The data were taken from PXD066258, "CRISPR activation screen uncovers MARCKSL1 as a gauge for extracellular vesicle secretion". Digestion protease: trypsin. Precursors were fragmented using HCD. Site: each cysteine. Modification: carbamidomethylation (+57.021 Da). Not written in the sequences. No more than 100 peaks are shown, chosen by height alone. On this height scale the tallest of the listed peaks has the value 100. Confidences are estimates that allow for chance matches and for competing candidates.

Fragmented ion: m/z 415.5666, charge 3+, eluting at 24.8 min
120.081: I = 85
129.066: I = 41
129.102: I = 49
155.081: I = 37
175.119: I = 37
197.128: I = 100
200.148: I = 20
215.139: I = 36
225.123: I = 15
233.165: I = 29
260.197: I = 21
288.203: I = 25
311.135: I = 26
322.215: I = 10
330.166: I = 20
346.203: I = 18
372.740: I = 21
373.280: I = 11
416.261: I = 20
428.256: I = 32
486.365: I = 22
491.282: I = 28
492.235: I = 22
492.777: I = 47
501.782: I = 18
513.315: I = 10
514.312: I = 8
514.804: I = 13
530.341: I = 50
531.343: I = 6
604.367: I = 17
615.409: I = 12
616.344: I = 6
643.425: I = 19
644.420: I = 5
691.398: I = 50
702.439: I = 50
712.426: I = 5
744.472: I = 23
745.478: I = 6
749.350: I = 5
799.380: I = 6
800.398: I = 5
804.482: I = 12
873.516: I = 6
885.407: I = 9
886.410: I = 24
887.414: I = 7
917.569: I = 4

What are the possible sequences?
ELEETLNKIR
Assignment confidence: 0.99

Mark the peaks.
175.119 (y1), 288.203 (y2), 530.341 (y4), 643.425 (y5), 322.215 (y5 2+), 744.472 (y6), 372.740 (y6 2+), 873.516 (y7), 501.782 (y8 2+), 513.315 (y4-NH3), 428.256 (y7-H2O 2+), 492.777 (y8-H2O 2+), 225.123 (b2-H2O), 215.139 (a2), 531.343 (y4 iso1), 745.478 (y6 iso1)

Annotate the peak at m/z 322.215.
Ion: y5 2+. m/z: 322.215. Corresponds to the last 5 residues (LNKIR), charge 2+.